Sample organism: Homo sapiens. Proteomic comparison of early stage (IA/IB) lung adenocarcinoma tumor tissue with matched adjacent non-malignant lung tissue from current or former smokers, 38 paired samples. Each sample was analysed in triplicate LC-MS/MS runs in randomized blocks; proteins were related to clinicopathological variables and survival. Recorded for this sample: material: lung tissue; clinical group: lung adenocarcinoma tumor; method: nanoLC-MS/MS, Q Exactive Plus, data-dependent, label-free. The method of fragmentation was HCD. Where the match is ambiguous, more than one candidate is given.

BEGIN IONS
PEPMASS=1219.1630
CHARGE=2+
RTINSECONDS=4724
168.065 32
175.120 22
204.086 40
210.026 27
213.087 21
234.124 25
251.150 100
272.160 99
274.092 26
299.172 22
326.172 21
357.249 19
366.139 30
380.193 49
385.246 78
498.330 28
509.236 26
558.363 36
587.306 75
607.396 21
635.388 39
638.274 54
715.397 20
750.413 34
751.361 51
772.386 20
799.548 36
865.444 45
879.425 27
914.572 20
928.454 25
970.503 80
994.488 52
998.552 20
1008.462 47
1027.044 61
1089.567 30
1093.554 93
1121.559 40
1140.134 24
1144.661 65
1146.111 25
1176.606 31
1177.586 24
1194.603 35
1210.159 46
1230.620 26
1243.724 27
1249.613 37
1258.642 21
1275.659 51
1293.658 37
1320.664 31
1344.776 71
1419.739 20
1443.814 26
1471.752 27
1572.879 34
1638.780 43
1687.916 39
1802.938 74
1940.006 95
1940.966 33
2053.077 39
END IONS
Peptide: SALILHDDEVTVTEDKINALIK (99%)
Calculated monoisotopic mass: 2436.3112 Da | Mass error: +0.1 ppm | Explained intensity: 62% | Backbone bonds with an ion: 16 of 21 | From protein: Large ribosomal subunit protein P1 (RPLP1, P05386) | Organism: Homo sapiens | Neutral mass: 2436.311 Da
Labelled peaks: 251.150 = internal-LH | 272.160 = b3 | 1940.006 = y17 | 1093.554 = b10 | 970.503 = y17^2 | 385.246 = b4 | 1802.938 = y16 | 1344.776 = y12 | 1144.661 = y10 | 1027.044 = y18^2 | 994.488 = b9 | 1275.659 = b12-H2O | 1210.159 = p-H2O^2 | 865.444 = b8 | 1638.780 = b15 | 1687.916 = y15 | 2053.077 = y18 | 635.388 = b6 | 1293.658 = b12 | 799.548 = y7 | 558.363 = y5 | 1194.603 = b11 | 750.413 = b7 | 1572.879 = y14 | 1089.567 = b20^2 | 498.330 = b5 | 1243.724 = y11 | 1146.111 = b21^2 | 1140.134 = y20^2 | 299.172 = internal-INA | 607.396 = a6 | 914.572 = y8 | 357.249 = a4